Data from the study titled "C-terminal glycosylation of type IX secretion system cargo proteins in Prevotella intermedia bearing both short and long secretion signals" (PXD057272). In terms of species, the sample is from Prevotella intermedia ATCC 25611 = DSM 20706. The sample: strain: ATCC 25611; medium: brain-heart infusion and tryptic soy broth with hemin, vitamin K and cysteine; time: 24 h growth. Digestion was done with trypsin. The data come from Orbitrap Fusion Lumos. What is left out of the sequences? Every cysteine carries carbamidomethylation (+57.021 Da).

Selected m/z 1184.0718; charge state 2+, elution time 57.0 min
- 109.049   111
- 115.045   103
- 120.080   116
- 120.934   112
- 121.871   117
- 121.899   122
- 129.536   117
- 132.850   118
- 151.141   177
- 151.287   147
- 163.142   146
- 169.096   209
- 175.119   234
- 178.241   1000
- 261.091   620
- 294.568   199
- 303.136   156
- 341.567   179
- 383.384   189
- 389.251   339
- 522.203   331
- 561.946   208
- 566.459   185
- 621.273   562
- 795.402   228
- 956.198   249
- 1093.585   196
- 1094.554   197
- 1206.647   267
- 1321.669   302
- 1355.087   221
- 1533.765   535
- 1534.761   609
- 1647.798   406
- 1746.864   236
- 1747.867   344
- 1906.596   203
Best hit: (+26)-SM(ox)FNVVNPDDIVAQYGADTLR
Probability: 0.80
Assignments:
y1	175.119
y3	389.251
y7	795.402
y11	1206.647
y12	1321.669
y14	1533.765
y15	1647.798
y16	1746.864
b2	261.091
b4	522.203
b5	621.273
imm(F)	120.080
y14 isotope	1534.761
y16 isotope	1747.867